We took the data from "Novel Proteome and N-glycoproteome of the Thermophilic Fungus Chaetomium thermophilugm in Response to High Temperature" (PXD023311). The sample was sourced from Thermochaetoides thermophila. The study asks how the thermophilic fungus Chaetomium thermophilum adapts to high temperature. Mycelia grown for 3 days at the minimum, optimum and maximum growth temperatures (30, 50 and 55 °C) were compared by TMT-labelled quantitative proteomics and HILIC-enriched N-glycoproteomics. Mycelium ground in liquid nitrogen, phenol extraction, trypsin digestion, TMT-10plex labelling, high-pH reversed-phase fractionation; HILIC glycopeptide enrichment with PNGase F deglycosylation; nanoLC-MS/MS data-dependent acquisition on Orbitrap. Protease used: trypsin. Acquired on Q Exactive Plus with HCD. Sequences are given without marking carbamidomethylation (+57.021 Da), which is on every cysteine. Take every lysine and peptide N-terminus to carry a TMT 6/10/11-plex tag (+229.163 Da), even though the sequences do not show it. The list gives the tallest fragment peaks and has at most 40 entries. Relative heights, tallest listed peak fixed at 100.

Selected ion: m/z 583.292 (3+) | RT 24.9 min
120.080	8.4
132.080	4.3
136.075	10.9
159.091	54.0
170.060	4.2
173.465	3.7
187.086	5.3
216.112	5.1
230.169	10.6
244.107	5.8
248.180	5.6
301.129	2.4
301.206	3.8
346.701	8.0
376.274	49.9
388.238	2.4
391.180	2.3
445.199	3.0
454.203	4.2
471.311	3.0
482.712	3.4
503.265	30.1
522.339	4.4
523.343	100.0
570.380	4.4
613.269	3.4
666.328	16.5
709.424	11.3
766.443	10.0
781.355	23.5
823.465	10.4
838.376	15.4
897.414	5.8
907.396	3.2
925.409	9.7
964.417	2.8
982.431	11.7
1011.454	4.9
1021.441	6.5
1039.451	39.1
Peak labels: y(1) at 376.274; y(2) at 523.343; y(3) at 709.424; y(4) at 766.443; y(5) at 823.465; b(1) at 301.206; b(2) at 388.238; b(3) at 503.265; b(4) at 666.328; b(5) at 781.355; b(6) at 838.376; b(7) at 925.409; b(8) at 982.431; b(9) at 1039.451; y(3)-NH3 2+ at 346.701; b(7)-H2O at 907.396; b(8)-H2O at 964.417; b(9)-H2O at 1021.441; a(7) at 897.414; a(9) at 1011.454; int. GW-CO at 216.112; int. GW at 244.107; int. GGW at 301.129; imm F at 120.080; imm Y at 136.075; imm W at 159.091; whole tag at 230.169
Proposed sequence: ASDYDGSGGWFK (99%)
Explained intensity: 90% | Backbone bonds with an ion: 11 of 11 | Taxon: Chaetomium thermophilum | Observed mass: 1746.854 Da | Order taken from the database: none